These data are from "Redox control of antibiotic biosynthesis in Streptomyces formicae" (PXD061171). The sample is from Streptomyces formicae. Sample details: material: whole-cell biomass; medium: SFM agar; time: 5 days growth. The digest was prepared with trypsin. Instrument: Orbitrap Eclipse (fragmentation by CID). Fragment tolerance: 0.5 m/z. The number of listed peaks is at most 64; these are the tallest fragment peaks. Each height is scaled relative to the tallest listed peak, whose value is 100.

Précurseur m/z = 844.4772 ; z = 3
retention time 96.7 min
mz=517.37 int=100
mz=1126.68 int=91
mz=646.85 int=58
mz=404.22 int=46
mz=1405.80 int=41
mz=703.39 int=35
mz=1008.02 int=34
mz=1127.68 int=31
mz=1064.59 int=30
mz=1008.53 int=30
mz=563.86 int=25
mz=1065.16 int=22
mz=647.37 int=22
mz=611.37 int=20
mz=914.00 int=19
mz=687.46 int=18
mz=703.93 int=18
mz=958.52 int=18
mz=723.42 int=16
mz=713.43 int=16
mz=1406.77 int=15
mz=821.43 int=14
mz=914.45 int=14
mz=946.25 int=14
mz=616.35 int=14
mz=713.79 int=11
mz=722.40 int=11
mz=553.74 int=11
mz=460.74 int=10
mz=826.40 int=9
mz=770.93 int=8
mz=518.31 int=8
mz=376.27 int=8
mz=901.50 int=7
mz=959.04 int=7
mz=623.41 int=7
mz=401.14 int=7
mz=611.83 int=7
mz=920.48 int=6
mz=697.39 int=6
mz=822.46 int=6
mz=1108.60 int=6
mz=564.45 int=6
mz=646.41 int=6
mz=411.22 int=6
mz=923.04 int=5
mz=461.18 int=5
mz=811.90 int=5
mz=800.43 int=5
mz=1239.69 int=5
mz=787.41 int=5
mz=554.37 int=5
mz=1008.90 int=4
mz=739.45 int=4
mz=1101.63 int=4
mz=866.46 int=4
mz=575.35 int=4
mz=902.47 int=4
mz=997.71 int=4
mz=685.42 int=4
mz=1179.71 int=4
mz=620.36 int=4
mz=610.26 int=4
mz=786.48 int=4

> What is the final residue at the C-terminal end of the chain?
Arginine, R.

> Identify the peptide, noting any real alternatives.
[TMTpro]-NGVFVVDADALPQTIAVIQTR (confidence 99%)

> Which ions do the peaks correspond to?
y3 404.22
y4 517.37
y5 616.35
y6 687.46
y7 800.43
y8 901.50
y10 1126.68
y10++ 563.86
y11 1239.69
y11++ 620.36
y13++ 713.43
b3 575.35
b4 722.40
b5 821.43
b6 920.48
b10++ 646.85
b11 1405.80
b11++ 703.39
b14++ 866.46
b15++ 923.04
b16++ 958.52
b17++ 1008.02
b18++ 1064.59
b15-H2O++ 914.00
y11-H2O++ or b9++ 611.37
y4 M+1 518.31
b5 M+1 822.46
y10 M+1 1127.68
b11 M+1 1406.77

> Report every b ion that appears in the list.
b3, b4, b5, b6, b10, b11, b14, b15, b16, b17 and b18.

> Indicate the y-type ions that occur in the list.
y3, y4, y5, y6, y7, y8, y10, y11 and y13.

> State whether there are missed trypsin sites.
Zero missed sites.